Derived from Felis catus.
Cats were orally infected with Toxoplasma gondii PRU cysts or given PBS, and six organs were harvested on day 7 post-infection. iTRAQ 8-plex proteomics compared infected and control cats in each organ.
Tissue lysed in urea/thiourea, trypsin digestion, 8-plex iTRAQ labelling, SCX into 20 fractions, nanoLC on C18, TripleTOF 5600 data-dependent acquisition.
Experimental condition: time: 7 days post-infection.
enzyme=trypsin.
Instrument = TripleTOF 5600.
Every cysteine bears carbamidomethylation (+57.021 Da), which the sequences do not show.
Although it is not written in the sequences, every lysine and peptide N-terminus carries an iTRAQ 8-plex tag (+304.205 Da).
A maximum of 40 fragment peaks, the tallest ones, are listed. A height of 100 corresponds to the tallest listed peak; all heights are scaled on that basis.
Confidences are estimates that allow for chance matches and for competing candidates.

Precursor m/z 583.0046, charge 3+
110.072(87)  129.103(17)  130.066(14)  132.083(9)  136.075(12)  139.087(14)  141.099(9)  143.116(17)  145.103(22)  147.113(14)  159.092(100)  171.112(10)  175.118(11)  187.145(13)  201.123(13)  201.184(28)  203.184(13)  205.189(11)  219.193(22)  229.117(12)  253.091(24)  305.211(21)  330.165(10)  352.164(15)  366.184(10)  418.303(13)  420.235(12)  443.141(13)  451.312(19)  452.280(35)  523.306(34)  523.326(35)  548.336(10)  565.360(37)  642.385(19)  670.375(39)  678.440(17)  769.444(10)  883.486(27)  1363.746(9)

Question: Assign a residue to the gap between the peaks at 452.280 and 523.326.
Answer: Difference 71.046, in line with alanine (A) (residue mass 71.037).

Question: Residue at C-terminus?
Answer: Lysine, i.e. K.

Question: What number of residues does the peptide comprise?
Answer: Number of residues: 9.

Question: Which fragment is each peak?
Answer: 451.31: y1 +K, 565.36: y2 +N, 678.44: y3 +I, 452.28: b1 +F, 523.33: b2 +A, 670.38: b3 +F, 769.44: b4 +V, 883.49: b5 +N, 548.34: y2-17, 642.39: a3, 159.09: imm. W, 305.21: intact tag

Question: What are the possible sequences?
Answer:
- FAFVNWINK	secure, 99%

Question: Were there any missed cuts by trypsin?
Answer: Zero missed sites.

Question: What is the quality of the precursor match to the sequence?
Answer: Error -9.1 ppm vs. calculated m/z 583.0099.